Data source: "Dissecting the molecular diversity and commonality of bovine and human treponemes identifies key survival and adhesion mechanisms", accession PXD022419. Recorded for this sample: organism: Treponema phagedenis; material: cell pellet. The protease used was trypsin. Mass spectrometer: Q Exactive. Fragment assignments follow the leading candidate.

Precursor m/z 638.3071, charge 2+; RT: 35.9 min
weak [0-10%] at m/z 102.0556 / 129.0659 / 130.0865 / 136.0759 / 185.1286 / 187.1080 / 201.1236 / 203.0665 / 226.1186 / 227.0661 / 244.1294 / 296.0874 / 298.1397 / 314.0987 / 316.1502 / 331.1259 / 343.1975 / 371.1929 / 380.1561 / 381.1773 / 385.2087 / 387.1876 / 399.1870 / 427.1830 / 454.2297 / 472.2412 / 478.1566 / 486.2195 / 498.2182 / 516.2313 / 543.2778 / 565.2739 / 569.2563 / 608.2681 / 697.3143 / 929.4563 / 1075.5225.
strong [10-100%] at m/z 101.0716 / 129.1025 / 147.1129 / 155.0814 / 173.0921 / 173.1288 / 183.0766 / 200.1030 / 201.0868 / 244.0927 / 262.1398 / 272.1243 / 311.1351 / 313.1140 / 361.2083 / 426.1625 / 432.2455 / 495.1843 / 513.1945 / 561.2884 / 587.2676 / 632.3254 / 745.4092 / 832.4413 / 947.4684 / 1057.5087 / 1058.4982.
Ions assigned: {"Imm-Q": 101.0716, "a1": 102.0556, "y1-18": 129.1025, "y1-17": 130.0865, "y1": 147.1129, "a2": 173.0921, "int(SL-28)": 173.1288, "b2-18": 183.0766, "int(LA)": 185.1286, "int(AQ)": 200.1030, "b2": 201.0868, "int(SL)": 201.1236, "int(DS)": 203.0665, "int(QD)": 244.0927, "y2-18": 244.1294, "y2": 262.1398, "int(AEA)": 272.1243, "int(DSL-18)": 298.1397, "b3-18": 311.1351, "int(QDS-18)": 313.1140, "int(DSL)": 316.1502, "int(QDS)": 331.1259, "y3-18": 343.1975, "y3": 361.2083, "int(AEAV)": 371.1929, "int(LAEA)": 385.2087, "int(DSLA)": 387.1876, "b4-18": 426.1625, "y4": 432.2455, "b5-18": 513.1945, "y5-18": 543.2778, "y5": 561.2884, "y11-17^2": 565.2739, "y6": 632.3254, "b7-18": 697.3143, "y7": 745.4092, "y8": 832.4413, "y9-18": 929.4563, "y9": 947.4684, "y10-18": 1057.5087, "y10-17": 1058.4982, "y10": 1075.5225}
Top candidate: EAQDSLAEAVDK
Posterior probability: 0.99
Next best: none in contention
Modified residues: none
Chemical formula: C52H86N14O23
Calculated monoisotopic mass: 1274.5990 Da
Precursor error: +0.5 ppm
Precursor neutral mass: 1274.600 Da